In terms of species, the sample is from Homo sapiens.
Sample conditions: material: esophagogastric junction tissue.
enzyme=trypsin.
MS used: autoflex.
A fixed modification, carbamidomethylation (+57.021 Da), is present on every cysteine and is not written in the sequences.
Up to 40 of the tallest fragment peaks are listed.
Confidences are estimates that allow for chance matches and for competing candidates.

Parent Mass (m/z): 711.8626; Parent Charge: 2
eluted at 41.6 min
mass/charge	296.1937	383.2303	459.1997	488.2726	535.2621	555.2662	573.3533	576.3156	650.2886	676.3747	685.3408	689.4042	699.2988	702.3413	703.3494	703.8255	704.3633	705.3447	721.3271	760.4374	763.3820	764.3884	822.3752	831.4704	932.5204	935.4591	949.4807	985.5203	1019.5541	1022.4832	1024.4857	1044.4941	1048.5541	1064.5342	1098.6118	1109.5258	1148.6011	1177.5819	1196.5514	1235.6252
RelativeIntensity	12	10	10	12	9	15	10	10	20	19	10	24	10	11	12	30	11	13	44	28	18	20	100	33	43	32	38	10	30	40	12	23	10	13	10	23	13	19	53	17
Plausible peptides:
- LLSSSLTADCSLR: 99%
Mods: only the fixed ones
Formula: C58H103N17O22S
Calculated mass: 1421.7184 Da
Precursor mass error: -5.5 ppm
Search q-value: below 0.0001
From protein: N-alpha-acetyltransferase 30 (NAA30, Q147X3)
Residues: 186-198
Protein's organism: Homo sapiens
Stretches of unproven order: C10-R13
What each peak is: y7 at 822.3752; y11 at 1196.5514; y6 at 721.3271; y9 at 1022.4832; y8 at 935.4591; y10 at 1109.5258; y5 at 650.2886; y10 2+ at 555.2662; b5 at 488.2726; p-NH3 2+ at 703.3494; b3-H2O at 296.1937; b4-H2O at 383.2303; y4 at 535.2621
Likely interfering peptide: STSESTAALGCLVK/2 at m/z 712.36, with y5 at 576.3156; y6 at 689.4042; y7 at 760.4374; y8 at 831.4704; y9 at 932.5204; y10 at 1019.5541; y11 at 1148.6011; y12 at 1235.6252